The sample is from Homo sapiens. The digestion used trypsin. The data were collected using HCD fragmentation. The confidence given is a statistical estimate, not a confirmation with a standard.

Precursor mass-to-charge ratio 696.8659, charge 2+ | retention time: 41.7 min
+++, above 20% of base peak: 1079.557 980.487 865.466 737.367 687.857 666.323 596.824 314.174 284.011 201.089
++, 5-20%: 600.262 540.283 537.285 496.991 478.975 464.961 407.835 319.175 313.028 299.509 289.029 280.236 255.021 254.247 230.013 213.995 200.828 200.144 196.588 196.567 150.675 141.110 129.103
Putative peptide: EALVDKAEAFSGR
ID confidence: 0.99
Runners-up: none
PTMs: none; Chemical formula: C60H97N17O21; Theoretical neutral mass: 1391.7045 Da; Precursor error: +9.2 ppm; Intensity explained: 72%; Cleavages seen: 8 of 12; Observed mass: 1391.717 Da; Stretches of unproven order: E1-A2, A9-F10, S11-R13
Peak assignments:
201.089  b2
314.174  b3
319.175  y3
537.285  y5
540.283  y10 2+
596.824  y11 2+
666.323  y6
687.857  parent-H2O 2+
737.367  y7
865.466  y8
980.487  y9
1079.557  y10